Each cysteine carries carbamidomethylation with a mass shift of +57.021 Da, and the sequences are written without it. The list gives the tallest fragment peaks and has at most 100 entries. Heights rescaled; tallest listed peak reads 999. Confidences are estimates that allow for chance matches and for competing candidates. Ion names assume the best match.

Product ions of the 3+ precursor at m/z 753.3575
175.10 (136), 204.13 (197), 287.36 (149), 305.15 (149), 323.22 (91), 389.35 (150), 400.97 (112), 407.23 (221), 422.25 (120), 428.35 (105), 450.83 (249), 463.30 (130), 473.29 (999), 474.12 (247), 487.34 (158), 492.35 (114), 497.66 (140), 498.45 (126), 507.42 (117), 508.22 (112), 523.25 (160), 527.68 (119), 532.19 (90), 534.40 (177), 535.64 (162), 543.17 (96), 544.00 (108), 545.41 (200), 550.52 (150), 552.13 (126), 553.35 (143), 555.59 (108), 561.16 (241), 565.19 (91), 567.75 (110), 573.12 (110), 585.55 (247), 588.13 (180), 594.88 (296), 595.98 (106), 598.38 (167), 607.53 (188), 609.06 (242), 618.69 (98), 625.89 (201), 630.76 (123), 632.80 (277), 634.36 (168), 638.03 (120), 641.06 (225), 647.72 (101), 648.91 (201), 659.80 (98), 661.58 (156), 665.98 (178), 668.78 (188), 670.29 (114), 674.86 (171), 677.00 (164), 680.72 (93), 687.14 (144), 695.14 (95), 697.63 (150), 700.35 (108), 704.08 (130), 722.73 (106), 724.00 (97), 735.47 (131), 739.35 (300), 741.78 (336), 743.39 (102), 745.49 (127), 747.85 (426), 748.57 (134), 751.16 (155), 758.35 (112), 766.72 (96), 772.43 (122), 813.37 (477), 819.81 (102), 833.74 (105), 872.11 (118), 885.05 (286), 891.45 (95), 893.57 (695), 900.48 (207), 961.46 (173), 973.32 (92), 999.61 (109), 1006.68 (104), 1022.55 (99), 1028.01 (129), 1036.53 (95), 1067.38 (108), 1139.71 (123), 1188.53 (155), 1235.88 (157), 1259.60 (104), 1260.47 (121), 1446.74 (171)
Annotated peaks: 473.29 [y5+], 893.57 [b17++], 813.37 [y8+], 741.78 [y16-H2O++], 594.88 [b11++], 474.12 [y5+ M+1], 407.23 [y8++], 900.48 [y9+], 204.13 [y2+], 751.16 [y16++], 1188.53 [b11+], 305.15 [y3+], 687.14 [y15++], 1028.01 [b20++], 630.76 [b12++], 758.35 [b6+], 999.61 [y10+], 1259.60 [b12+], 973.32 [b8+]
Leading candidate: (+43.01)-ADEQRDQSSGAAVSPKDPATGK (confidence 30%)

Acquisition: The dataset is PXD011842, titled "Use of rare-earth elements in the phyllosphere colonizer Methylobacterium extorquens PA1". Species sampled: Methylorubrum extorquens PA1. Digestion protease: trypsin. The spectra come from Orbitrap Fusion, and fragmentation was by HCD. Expect fragment mass errors of up to 0.5 m/z.